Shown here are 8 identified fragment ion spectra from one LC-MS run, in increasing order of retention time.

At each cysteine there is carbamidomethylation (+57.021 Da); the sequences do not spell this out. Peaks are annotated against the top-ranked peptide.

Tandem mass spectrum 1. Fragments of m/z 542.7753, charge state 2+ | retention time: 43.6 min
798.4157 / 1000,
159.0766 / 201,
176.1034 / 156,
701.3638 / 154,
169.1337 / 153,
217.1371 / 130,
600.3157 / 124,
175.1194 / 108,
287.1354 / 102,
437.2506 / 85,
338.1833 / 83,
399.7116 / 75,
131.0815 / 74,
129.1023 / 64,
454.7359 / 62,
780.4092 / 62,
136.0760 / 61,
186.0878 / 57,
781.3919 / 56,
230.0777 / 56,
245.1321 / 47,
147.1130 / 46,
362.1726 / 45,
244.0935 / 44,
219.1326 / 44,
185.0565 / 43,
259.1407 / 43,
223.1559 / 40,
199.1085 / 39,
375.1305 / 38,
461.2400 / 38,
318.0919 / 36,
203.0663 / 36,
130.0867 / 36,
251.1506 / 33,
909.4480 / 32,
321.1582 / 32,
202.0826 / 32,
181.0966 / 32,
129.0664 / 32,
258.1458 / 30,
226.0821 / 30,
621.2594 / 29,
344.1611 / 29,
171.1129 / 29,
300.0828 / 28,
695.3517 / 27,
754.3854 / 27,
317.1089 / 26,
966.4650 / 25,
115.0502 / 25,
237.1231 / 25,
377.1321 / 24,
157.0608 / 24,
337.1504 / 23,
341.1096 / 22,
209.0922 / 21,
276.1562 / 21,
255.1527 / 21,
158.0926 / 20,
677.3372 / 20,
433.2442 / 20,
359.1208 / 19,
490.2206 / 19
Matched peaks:
y6 798.4157
b2 159.0766
y5 701.3638
y4 600.3157
y1 175.1194
b3 287.1354
y3 437.2506
y2 338.1833
y6++ 399.7116
a2 131.0815
y7-H2O++ 454.7359
y6-H2O 780.4092
imm(Y) 136.0760
int(GQ) 186.0878
y6-NH3 781.3919
int(PTY) 362.1726
a3 259.1407
int(PT) 199.1085
int(PTYV) 461.2400
y7-NH3 909.4480
y2-NH3 321.1582
int(PT-H2O) 181.0966
int(PTY-H2O) 344.1611
int(PT-CO) 171.1129
y8-NH3 966.4650
y1-NH3 158.0926
Best candidate: TGQPTYVYR
Confidence: 99%
Other possibilities: nothing close

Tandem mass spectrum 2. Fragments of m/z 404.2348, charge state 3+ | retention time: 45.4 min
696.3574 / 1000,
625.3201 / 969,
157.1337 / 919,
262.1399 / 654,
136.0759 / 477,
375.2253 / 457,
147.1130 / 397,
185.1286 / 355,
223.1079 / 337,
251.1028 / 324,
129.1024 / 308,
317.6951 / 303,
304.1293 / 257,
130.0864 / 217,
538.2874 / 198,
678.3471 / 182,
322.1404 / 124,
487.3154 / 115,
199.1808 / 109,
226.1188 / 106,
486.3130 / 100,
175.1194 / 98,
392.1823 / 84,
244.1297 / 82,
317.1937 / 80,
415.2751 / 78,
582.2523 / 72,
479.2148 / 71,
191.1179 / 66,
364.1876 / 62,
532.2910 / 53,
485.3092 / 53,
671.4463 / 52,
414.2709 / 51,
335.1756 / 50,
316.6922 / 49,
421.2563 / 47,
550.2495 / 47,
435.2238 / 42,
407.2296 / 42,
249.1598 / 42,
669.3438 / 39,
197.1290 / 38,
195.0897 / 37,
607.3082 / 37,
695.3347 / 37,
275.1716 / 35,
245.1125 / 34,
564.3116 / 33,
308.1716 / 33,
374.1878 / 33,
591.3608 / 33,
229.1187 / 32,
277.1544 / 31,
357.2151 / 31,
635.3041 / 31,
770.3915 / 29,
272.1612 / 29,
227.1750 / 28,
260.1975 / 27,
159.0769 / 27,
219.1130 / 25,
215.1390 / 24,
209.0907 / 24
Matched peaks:
a2 199.1808
y1 175.1194
y6++ 335.1756
y6 669.3438
y7 770.3915
b2 227.1750
Best candidate: LLLTTHANTAR
Confidence: 90%
Other possibilities: nothing close
Likely interfering peptide: LASYLDK (2+, m/z 405.22): y1 147.1130, b2 185.1286, y2 262.1399, b3 272.1612, y3 375.2253, b4 435.2238, y4 538.2874, y5 625.3201, y6 696.3574

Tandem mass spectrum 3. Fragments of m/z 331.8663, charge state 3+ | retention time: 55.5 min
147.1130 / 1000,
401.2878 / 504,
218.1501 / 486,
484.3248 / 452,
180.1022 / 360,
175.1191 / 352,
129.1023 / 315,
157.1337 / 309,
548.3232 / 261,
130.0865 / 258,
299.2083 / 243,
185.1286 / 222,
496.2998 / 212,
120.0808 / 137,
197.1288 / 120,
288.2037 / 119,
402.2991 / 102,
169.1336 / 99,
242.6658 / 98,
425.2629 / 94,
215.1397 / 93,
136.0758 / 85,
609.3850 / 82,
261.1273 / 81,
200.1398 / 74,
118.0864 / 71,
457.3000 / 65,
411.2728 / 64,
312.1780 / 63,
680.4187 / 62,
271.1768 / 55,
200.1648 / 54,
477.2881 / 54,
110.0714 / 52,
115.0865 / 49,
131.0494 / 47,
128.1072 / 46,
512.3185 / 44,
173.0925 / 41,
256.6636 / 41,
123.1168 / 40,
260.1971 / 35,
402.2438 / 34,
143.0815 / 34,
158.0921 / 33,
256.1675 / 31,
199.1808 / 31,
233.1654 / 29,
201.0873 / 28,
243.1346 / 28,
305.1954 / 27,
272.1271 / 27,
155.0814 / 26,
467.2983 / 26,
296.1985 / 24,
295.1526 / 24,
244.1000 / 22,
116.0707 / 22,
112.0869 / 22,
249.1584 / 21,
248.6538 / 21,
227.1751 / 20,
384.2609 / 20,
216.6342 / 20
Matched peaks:
y1 175.1191
y4 496.2998
y3 425.2629
a2 215.1397
y5 609.3850
y2 312.1780
y6 680.4187
imm(H) 110.0714
y1-NH3 158.0921
b2 243.1346
y5++ 305.1954
y2-NH3 295.1526
imm(R-NH3) 112.0869
y4++ 248.6538
Best candidate: LEAALALHR
Confidence: 99%
Other possibilities: nothing close

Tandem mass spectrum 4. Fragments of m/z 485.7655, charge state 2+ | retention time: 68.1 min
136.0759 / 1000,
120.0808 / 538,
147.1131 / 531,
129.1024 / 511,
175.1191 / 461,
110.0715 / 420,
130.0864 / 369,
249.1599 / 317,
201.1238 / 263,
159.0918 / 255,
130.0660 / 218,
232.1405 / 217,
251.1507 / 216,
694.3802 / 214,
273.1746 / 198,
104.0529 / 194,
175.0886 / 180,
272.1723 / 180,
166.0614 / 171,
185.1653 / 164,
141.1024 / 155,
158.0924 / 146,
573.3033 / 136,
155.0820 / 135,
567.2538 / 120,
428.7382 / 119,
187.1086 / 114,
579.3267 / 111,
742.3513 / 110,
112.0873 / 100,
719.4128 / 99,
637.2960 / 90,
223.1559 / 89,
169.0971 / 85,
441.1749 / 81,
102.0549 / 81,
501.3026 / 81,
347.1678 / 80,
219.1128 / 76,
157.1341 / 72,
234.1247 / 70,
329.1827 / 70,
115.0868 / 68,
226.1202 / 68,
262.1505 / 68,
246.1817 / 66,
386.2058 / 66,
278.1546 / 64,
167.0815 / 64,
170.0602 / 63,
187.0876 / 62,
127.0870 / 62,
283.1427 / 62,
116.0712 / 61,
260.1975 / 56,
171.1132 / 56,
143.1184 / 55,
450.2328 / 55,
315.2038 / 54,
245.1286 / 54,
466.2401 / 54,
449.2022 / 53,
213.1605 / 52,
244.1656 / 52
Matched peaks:
imm(Y) 136.0759
imm(F) 120.0808
y1 147.1131
y1-H2O 129.1024
y1-NH3 130.0864
a2 249.1599
y6 694.3802
imm(E) 102.0549
y2 246.1817
int(AFET) 449.2022
Best candidate: YIAFETVK
Confidence: 90%
Other possibilities: nothing close

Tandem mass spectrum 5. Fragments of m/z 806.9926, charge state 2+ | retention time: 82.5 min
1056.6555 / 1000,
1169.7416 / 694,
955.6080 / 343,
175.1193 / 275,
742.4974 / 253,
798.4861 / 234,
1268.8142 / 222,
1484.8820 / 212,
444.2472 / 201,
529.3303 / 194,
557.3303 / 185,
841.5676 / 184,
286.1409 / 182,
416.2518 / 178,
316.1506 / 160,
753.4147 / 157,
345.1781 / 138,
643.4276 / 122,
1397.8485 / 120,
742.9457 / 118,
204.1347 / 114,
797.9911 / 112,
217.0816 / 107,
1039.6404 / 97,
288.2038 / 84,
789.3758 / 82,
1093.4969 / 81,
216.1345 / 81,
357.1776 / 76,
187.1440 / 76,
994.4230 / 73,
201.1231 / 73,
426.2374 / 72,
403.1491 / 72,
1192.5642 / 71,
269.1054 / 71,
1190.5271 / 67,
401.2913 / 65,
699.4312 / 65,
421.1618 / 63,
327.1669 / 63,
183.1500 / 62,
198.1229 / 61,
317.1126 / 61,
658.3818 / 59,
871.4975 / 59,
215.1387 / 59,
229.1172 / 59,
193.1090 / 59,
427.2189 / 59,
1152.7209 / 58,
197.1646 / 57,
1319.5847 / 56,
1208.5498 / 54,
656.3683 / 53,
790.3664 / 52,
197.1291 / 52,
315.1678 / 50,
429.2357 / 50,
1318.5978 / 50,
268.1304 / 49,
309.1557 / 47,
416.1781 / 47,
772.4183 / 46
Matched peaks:
y9 1056.6555
y10 1169.7416
y8 955.6080
y1 175.1193
y6 742.4974
precursor-NH3++ 798.4861
y11 1268.8142
y13 1484.8820
b4 444.2472
b5 557.3303
y7 841.5676
a4 416.2518
int(SEV) 316.1506
b3 345.1781
y5 643.4276
y12 1397.8485
y13++ 742.9457
precursor-H2O++ 797.9911
int(SE) 217.0816
y9-NH3 1039.6404
y2 288.2038
b2 216.1345
int(IT-CO) 187.1440
int(EV-CO) 201.1231
b4-H2O 426.2374
y3 401.2913
y12++ 699.4312
b3-H2O 327.1669
b2-H2O 198.1229
b6 658.3818
b8 871.4975
int(IT) 215.1387
int(EV) 229.1172
b4-NH3 427.2189
y10-NH3 1152.7209
int(IT-H2O) 197.1291
int(TNV) 315.1678
int(SEVI) 429.2357
b7 772.4183
Best candidate: KSEVITNVVNKLIR
Confidence: 99%
Other possibilities: nothing close

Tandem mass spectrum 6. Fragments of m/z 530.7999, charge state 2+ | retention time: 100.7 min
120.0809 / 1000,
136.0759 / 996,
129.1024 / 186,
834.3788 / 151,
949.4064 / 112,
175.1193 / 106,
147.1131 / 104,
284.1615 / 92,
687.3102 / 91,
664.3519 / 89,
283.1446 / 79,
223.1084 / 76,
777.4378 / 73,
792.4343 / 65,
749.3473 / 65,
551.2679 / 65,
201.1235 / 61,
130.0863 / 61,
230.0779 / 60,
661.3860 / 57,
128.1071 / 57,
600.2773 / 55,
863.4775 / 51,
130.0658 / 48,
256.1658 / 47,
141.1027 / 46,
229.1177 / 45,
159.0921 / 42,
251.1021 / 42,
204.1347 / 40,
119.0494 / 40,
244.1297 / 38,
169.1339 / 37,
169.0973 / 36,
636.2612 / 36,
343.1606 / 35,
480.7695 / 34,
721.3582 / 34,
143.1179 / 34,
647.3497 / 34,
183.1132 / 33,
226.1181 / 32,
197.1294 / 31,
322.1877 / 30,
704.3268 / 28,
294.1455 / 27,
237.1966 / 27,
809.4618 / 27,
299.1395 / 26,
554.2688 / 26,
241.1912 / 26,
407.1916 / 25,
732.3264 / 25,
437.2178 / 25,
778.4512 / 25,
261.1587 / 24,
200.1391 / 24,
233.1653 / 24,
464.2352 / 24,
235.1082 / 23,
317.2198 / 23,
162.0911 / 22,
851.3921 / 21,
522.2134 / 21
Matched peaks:
y1-H2O 129.1024
y1 147.1131
b3 284.1615
y6 664.3519
y7 777.4378
y5 551.2679
y1-NH3 130.0863
a3 256.1658
y4 464.2352
Best candidate: (+42.01)-AGLLLSSTEK
Confidence: 90%
Other possibilities: nothing close
Likely interfering peptide: IDFSYFDR (2+, m/z 531.75): y1 175.1193, b2 229.1177, y3 437.2178, y4 600.2773, y5 687.3102, y6 834.3788, y7 949.4064

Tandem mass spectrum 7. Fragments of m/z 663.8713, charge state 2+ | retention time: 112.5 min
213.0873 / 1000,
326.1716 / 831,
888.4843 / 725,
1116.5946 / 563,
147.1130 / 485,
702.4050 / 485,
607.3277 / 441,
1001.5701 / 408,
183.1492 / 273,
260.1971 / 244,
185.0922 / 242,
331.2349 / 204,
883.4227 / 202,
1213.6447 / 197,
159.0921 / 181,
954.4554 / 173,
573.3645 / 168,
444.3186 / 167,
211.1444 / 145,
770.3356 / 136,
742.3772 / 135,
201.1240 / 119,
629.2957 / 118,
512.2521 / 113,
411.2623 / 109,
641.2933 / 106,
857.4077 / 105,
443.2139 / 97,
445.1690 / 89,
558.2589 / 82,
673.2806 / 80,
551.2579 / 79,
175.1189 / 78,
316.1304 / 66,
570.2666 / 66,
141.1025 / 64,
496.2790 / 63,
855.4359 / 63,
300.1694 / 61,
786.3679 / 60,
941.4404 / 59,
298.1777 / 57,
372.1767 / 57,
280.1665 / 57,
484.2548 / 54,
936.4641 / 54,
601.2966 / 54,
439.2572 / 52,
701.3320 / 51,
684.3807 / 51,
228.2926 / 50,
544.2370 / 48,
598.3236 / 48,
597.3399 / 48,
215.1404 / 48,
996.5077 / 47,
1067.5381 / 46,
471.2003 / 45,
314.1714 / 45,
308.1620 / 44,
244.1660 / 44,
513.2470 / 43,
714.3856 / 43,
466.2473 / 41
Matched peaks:
int(PD) 213.0873
b3 326.1716
y7 888.4843
y9 1116.5946
y1 147.1130
y6 702.4050
y10++ 607.3277
y8 1001.5701
a2 183.1492
y2 260.1971
int(PD-CO) 185.0922
y3 331.2349
b7 883.4227
y10 1213.6447
imm(W) 159.0921
y5 573.3645
y4 444.3186
b2 211.1444
int(PDLWEE) 770.3356
int(PDLW) 512.2521
a4 411.2623
int(PDLWE) 641.2933
int(EELA) 443.2139
int(WEE) 445.1690
int(LWEE) 558.2589
int(WE) 316.1304
int(LW) 300.1694
a3 298.1777
int(EEL) 372.1767
b4 439.2572
int(DLWE) 544.2370
y10-H2O++ 598.3236
b8 996.5077
b9 1067.5381
int(ELA) 314.1714
b3-H2O 308.1620
Best candidate: LPDLWEELAIK
Confidence: 99%
Other possibilities: nothing close

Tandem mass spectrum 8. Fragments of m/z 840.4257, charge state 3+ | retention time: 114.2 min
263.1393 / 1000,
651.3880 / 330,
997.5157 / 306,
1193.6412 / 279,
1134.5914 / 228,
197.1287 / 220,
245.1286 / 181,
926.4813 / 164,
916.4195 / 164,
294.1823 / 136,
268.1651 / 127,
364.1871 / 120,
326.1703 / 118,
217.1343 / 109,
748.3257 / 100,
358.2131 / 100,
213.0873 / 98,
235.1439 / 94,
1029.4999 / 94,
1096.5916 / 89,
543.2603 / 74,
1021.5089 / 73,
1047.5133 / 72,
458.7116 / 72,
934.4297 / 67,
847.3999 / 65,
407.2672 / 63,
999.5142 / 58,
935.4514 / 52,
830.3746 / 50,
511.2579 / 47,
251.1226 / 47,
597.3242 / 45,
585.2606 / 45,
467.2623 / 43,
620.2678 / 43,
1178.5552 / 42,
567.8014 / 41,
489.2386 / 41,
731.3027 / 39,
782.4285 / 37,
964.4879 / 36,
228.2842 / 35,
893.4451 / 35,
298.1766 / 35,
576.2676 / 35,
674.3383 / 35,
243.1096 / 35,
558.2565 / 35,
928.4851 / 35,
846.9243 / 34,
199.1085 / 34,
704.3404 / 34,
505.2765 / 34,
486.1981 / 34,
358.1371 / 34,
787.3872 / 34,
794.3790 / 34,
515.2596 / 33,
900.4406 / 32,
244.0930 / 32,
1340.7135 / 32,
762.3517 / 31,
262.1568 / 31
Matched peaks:
y2 263.1393
b12 1134.5914
y2-H2O 245.1286
int(GLP) 268.1651
y3 364.1871
int(LPD) 326.1703
b11 1021.5089
b11++ 511.2579
b12++ 567.8014
int(PDIY) 489.2386
b10 964.4879
b9 893.4451
int(PDIYS) 576.2676
b8 794.3790
int(PDIYSW) 762.3517
Best candidate: KAVGHDGEVAGLPDIYSWFITPF
Confidence: 90%
Other possibilities: nothing close
Likely interfering peptide: VYNQDQVSIMFPVASGMPFIFK (3+, m/z 840.09): y2 294.1823, y3 407.2672, b5 620.2678, y5 651.3880, b6 748.3257, y6 782.4285, b7 847.3999, y8 926.4813, b8 934.4297, y9 997.5157, b9 1047.5133, y10 1096.5916, b10 1178.5552, y11 1193.6412, y12 1340.7135

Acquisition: Sample from Bombyx mori. Conditions of this sample: material: whole animal; time: egg, freshly laid (white); stage: egg. The sample was digested using trypsin. Recorded with HCD fragmentation (instrument: Orbitrap Exploris 480).